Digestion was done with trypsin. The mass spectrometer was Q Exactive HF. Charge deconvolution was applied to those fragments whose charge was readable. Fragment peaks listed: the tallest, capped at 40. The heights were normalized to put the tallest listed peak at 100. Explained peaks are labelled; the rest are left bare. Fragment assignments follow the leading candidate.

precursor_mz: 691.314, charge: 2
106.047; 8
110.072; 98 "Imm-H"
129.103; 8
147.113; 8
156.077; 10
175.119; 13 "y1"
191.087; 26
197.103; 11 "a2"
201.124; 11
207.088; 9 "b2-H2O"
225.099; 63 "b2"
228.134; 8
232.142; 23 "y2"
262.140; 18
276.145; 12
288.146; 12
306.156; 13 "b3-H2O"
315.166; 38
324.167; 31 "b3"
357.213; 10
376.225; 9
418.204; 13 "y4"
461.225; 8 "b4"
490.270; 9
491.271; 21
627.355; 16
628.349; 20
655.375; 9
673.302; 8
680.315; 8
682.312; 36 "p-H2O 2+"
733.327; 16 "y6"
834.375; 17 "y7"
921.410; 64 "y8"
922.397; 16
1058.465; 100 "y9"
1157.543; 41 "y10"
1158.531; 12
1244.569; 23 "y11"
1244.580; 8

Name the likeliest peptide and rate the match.
1) HSVHSTWEGEGR (99%)

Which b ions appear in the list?
b2, b3 and b4.

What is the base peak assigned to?
The m/z 1058.465 peak is y9, meaning the last 9 residues (HSTWEGEGR), charge 1+.